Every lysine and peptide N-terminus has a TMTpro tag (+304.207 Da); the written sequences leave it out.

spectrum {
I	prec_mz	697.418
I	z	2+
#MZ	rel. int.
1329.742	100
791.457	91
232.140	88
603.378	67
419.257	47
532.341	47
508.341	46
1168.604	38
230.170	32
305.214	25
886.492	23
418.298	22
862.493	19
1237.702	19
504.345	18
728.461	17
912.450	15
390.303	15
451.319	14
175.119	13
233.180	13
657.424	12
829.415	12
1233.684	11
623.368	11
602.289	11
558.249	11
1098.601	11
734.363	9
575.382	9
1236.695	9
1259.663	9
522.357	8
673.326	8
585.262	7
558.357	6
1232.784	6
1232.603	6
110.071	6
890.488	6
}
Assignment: NLAPADGK 99%
Mods: only the fixed ones
Formula: C49[13C]14H106N12[15N]4O18
Theoretical neutral mass: 1392.8222 Da
Bonds covered: 6 of 7
Organism: Mus musculus
Precursor neutral mass: 1392.821 Da
Residues the ladder does not order: P4-A5
Fragment annotation:
- 305.214: intact tag
- 419.257: b(1)
- 451.319: y(1)
- 504.345: a(2)
- 508.341: y(2)
- 532.341: b(2)
- 575.382: a(3)
- 603.378: b(3)
- 623.368: y(3)
- 791.457: y(5)
- 862.493: y(6)
- 886.492: b(6)

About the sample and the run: Derived from Mus musculus. Conditions of this sample: strain: C57BL/6J; genotype: wild type; mixed in run: ages 6, 15, 24 and 30 months. Digestion enzyme: trypsin. Note that the instrument was Orbitrap Fusion Lumos.